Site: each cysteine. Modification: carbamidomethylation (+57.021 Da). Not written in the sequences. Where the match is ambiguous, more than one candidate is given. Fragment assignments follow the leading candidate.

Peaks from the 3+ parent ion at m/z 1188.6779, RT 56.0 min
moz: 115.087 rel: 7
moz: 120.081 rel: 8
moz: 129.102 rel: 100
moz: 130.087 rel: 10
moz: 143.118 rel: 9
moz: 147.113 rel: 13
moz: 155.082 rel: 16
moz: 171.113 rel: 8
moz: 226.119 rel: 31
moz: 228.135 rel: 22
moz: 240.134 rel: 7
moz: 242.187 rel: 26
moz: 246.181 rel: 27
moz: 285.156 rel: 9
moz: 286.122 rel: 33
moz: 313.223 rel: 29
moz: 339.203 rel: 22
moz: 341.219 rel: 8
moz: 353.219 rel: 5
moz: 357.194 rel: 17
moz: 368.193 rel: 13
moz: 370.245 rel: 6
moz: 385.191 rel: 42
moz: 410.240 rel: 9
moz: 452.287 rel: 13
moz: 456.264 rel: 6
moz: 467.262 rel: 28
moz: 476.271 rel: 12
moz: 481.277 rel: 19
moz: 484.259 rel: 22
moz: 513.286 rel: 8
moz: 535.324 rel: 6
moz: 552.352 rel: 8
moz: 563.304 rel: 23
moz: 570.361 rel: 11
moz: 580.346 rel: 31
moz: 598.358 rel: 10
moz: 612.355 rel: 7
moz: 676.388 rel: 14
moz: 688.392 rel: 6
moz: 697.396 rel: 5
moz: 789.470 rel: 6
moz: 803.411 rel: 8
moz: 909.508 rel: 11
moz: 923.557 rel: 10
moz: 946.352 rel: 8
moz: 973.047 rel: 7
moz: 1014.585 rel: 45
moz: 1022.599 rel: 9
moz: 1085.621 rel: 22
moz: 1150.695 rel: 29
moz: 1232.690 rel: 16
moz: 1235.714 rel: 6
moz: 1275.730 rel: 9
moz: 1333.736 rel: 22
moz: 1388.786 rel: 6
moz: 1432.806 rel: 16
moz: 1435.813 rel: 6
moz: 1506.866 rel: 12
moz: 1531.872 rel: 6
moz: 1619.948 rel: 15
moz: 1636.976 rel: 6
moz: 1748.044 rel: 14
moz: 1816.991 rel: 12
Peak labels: 129.102 [y1-H2O] | 1014.585 [y9] | 385.191 [int PGMV] | 286.122 [int PGM] | 226.119 [int PQ] | 580.346 [b7-H2O] | 313.223 [a4] | 246.181 [y2] | 242.187 [int LK] | 563.304 [y5] | 1333.736 [y12] | 1085.621 [y10] | 339.203 [int PQI] | 228.135 [b3] | 484.259 [int PGMVV] | 481.277 [b6-H2O] | 1432.806 [y13] | 1232.690 [y11] | 155.082 [int PG] | 1619.948 [b17] | 676.388 [y6] | 1748.044 [b18] | 147.113 [y1] | 452.287 [int PQIL] | 1816.991 [y17] | 476.271 [y4] | 1506.866 [b16] | 570.361 [a7] | 598.358 [b7] | 130.087 [y1-NH3] | 143.118 [a2] | 410.240 [int APQI] | 285.156 [int GGIG] | 1275.730 [b26 2+] | 341.219 [b4] | 171.113 [b2] | 120.081 [imm. F] | 973.047 [y18 2+] | 688.392 [b15-H2O 2+] | 789.470 [y7] | 1531.872 [y14] | 1435.813 [b29-H2O 2+] | 1235.714 [b13] | 353.219 [int VPVG] | 697.396 [b15 2+]
Assignment: IGGIGTVPVGRVETGILKPGMVVTFAPQILSTEVK (confidence 99%)
PTMs: none
Chemical formula: C162H275N41O46S
Matched intensity: 80%
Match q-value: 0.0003

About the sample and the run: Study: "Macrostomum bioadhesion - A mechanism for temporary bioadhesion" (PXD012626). Organism of origin: Macrostomum lignano. Sample details: strain: DV1. Enzymatic digestion was performed using trypsin. How were the spectra acquired? On Q Exactive, using HCD.